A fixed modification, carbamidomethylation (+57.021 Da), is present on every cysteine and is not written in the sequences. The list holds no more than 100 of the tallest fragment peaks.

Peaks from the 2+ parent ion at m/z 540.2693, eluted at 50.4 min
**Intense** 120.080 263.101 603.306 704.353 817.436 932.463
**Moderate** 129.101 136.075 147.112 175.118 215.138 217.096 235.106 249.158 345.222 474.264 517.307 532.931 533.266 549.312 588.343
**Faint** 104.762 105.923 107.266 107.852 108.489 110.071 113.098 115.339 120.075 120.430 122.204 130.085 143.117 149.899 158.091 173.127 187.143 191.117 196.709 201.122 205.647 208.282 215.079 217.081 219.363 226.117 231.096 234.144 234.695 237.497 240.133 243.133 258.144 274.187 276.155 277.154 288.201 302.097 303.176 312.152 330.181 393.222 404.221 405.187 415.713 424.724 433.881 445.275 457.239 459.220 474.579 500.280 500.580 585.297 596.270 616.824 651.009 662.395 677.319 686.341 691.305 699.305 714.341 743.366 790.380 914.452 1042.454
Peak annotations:
- immonium F, 120.08
- y1-NH3, 158.09
- y1, 175.12
- int IT-CO, 187.14
- int IT, 215.14
- int TE, 231.10
- a2, 235.11
- b2, 263.10
- y2, 288.20
- y3, 345.22
- y4-NH3, 457.24
- b4-H2O, 459.22
- y4, 474.26
- y5-H2O, 585.30
- y5, 603.31
- y6-H2O, 686.34
- y6, 704.35
- y7, 817.44
- y8-H2O, 914.45
- y8, 932.46
Match: FDITEEGLR
Reliability: firm
Modifications: none
Elemental formula: C47H74N12O17
Calculated mass: 1078.5295 Da
Error: -5.0 ppm
Intensity explained: 64%
Bond coverage: 8 of 8
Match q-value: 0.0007
Measured neutral mass: 1078.524 Da
Order taken from the database: none

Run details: Proteolysis: trypsin. Run on Orbitrap Fusion Lumos, fragmented with HCD.